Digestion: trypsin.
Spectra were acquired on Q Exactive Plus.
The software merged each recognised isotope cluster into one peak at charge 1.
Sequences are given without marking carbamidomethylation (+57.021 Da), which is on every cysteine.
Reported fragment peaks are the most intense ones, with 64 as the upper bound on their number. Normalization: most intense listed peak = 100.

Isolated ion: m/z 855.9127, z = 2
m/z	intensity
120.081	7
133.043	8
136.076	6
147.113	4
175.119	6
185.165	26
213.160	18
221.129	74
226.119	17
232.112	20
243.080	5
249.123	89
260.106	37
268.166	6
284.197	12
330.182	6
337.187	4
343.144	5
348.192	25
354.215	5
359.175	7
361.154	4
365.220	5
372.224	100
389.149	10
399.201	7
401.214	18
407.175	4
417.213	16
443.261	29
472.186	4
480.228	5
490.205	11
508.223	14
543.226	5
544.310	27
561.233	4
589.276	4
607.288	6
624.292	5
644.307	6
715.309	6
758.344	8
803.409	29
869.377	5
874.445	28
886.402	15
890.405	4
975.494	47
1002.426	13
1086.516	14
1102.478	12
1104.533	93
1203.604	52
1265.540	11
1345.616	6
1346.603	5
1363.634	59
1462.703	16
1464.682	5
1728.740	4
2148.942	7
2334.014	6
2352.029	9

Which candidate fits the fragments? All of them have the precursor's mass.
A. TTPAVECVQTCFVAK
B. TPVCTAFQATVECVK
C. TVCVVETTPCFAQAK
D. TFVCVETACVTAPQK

It's D: TFVCVETACVTAPQK.

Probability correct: 0.99
Ions assigned:
y1: 147.113
y3: 372.224
y4: 443.261
y5: 544.310
y7: 803.409
y8: 874.445
y9: 975.494
y10: 1104.533
y11: 1203.604
y12: 1363.634
y13: 1462.703
b2: 249.123
b3: 348.192
b4: 508.223
b5: 607.288
y3-H2O: 354.215
y10-H2O: 1086.516
y12-H2O: 1345.616
y12-NH3: 1346.603
b3-H2O: 330.182
b5-H2O: 589.276
b8-H2O: 890.405
a2: 221.129
a4: 480.228
PQ internal: 226.119
VC-CO internal: 232.112
VC internal: 260.106
CVT-H2O internal: 343.144
VCV internal: 359.175
CVT internal: 361.154
CVE internal: 389.149
FVC internal: 407.175
Imm-F: 120.081
Imm-C(cam): 133.043